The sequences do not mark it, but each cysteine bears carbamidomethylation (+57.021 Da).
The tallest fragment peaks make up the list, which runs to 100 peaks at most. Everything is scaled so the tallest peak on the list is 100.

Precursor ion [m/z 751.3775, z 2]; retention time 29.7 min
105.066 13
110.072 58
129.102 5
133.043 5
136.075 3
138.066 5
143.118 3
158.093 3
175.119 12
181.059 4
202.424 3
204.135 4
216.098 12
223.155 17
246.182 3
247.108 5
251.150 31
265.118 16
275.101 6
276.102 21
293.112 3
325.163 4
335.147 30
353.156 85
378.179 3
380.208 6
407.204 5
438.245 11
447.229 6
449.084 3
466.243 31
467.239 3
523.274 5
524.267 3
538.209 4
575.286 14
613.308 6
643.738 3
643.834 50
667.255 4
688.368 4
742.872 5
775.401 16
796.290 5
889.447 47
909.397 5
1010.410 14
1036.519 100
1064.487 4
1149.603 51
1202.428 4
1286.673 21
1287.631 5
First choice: SQHLFNSIQNSAR - 0.99
Molecular formula: C63H100N22O21; Monoisotopic mass: 1500.7433 Da; Share of listed intensity explained: 78%; Bonds covered: 9 of 12; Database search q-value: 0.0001; From protein: Eukaryotic translation initiation factor 3 subunit L (TGGT1_273460, A0A125YVE2); Measured neutral mass: 1500.740 Da
Assignments: 110.072 is Imm-H, 158.093 is y1-NH3, 175.119 is y1, 216.098 is b2, 223.155 is internal HL-CO, 251.150 is internal HL, 325.163 is a3, 335.147 is b3-H2O, 353.156 is b3, 438.245 is a4, 447.229 is y4, 466.243 is b4, 575.286 is y5, 613.308 is b5, 643.834 is y11 2+, 688.368 is y6, 742.872 is p-NH3 2+, 775.401 is y7, 889.447 is y8, 1036.519 is y9, 1149.603 is y10, 1286.673 is y11
Another precursor seems to contribute: EYEATLEECCAK (2+, m/z 751.81): 293.112 is b2, 378.179 is y3, 538.209 is y4, 667.255 is y5, 796.290 is y6

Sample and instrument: Origin (species): Toxoplasma gondii GT1. The proteins had been digested by trypsin. The mass spectrometer used for acquisition was Q Exactive Plus.